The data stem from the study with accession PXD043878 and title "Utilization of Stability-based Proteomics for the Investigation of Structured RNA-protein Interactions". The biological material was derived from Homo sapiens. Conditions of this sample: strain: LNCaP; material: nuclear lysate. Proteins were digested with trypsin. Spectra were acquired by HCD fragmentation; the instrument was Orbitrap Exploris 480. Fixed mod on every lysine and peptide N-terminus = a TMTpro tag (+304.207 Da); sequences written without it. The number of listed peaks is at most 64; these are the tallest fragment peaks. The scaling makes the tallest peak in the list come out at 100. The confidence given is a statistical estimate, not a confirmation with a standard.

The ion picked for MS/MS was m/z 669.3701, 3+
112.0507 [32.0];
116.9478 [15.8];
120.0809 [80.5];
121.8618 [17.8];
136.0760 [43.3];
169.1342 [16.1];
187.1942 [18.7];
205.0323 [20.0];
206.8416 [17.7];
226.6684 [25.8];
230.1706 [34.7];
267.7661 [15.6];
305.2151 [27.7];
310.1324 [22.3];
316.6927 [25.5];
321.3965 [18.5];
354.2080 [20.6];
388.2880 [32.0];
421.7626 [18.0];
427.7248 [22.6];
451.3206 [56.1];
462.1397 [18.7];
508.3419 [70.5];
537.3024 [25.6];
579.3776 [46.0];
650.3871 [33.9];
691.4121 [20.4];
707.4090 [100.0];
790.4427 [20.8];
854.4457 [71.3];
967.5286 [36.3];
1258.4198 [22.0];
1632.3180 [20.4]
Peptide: MTIGM[+15.9949]LIESMAGK (confidence 99%)
Mods: oxidation on M5
Elemental formula: C74[13C]14H154N16[15N]4O25S3
Theoretical neutral mass: 2005.0907 Da
Mass error: -1.1 ppm
Bonds covered: 8 of 12
From protein: DNA-directed RNA polymerase I subunit RPA2 (POLR1B, Q9H9Y6)
Location: 924-936
Taxon: Homo sapiens
Order not shown by the fragments: M1-T2, I7-M10
Peak assignments: 305.2151: tag ion, 451.3206: y1, 508.3419: y2, 537.3024: b2, 579.3776: y3, 650.3871: b3, 707.4090: b4, 790.4427: b5-CH4SO, 854.4457: b5, 967.5286: b6